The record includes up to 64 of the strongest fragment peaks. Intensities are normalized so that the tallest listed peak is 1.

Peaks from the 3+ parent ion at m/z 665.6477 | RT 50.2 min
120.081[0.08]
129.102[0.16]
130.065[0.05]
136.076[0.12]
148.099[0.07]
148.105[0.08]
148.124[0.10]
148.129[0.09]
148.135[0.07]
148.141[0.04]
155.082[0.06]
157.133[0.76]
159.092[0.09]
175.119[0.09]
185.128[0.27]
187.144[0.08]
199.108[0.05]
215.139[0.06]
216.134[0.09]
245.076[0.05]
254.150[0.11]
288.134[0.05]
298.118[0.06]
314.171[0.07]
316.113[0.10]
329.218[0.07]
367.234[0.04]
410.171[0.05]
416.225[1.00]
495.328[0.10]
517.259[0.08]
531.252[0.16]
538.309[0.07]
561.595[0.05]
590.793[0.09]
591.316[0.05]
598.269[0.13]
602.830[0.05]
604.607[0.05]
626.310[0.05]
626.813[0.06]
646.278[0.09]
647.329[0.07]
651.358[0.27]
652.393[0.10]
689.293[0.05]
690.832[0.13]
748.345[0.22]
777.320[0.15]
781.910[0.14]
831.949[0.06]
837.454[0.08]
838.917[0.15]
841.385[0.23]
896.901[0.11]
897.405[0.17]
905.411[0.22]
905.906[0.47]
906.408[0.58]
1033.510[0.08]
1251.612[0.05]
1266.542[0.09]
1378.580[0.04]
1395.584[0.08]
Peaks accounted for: 416.225 y4; 157.133 a2; 906.408 y15^2 iso1; 905.906 y15^2; 185.128 b2; 841.385 y14^2; 748.345 y13^2; 905.411 y8; 897.405 y15-H2O^2 iso1; 531.252 y5; 777.320 y7; 690.832 y12^2; 896.901 y15-H2O^2; 316.113 int(DEA); 646.278 y6; 159.092 imm. W; 590.793 y10^2; 175.119 y1; 517.259 y9^2; 1033.510 y9; 120.081 imm. F; 314.171 b3; 626.813 y11^2 iso1; 245.076 int(DE); 626.310 y11^2; 1251.612 y11
Top hit: AIEWDEAFKKMDDPSGR
How sure: 99%
Modifications: none
Calculated mass: 1993.9204 Da
Precursor error: +0.4 ppm
Backbone bonds with an ion: 13 of 16
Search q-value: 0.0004
Taxon: Escherichia coli
Order taken from the database: A1-I2, P14-G16

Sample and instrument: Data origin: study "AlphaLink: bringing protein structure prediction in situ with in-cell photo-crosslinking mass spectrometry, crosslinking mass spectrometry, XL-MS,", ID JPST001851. Sample origin: Escherichia coli. Recorded for this sample: run type: fraction series; strain: K12; material: cells; treatment: photo-leucine labelling and in-cell UV crosslinking; dose: 0.75 mM photo-leucine; time: 22 h growth; medium: M9 minimal medium with 0.2% glucose; extract: membrane fraction, crosslinked peptides enriched by SCX and SEC; fraction: SCX20_SEC10. Digestion enzyme: trypsin. MS used: Orbitrap Fusion Lumos.